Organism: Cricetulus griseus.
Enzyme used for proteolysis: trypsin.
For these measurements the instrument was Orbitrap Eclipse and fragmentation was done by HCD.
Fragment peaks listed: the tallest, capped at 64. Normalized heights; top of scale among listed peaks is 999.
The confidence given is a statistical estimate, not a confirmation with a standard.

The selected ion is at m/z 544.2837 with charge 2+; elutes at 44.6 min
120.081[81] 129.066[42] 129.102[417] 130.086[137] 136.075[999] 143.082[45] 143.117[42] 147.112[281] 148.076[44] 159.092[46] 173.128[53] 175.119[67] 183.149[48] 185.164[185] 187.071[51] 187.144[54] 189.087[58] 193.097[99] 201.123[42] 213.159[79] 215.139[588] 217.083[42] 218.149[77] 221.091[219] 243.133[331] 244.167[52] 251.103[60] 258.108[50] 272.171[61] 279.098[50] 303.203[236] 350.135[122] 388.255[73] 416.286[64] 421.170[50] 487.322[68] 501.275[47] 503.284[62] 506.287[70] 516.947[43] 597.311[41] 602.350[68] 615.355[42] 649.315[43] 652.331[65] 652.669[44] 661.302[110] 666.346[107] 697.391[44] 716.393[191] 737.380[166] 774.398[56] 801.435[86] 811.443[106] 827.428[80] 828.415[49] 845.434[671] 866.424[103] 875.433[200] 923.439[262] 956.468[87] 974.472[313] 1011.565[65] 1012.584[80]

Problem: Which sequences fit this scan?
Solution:
1. LEENDAIGVK (almost certain)

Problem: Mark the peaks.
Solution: y1-H2O (129.102); y1-NH3 (130.086); y1 (147.112); internal DA (187.071); a2 (215.139); b2 (243.133); y5++ (244.167); y3 (303.203); y4 (416.286); y5 (487.322); y6 (602.350); y7 (716.393); y8-H2O (827.428); y8-NH3 (828.415); y8 (845.434); b9-H2O (923.439); y9-H2O (956.468); y9 (974.472)

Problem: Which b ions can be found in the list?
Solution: b2.

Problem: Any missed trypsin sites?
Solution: Missed sites: 0.

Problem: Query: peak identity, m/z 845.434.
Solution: The identity of the m/z 845.434 peak is y8: the last 8 residues (ENDAIGVK), charge 1+.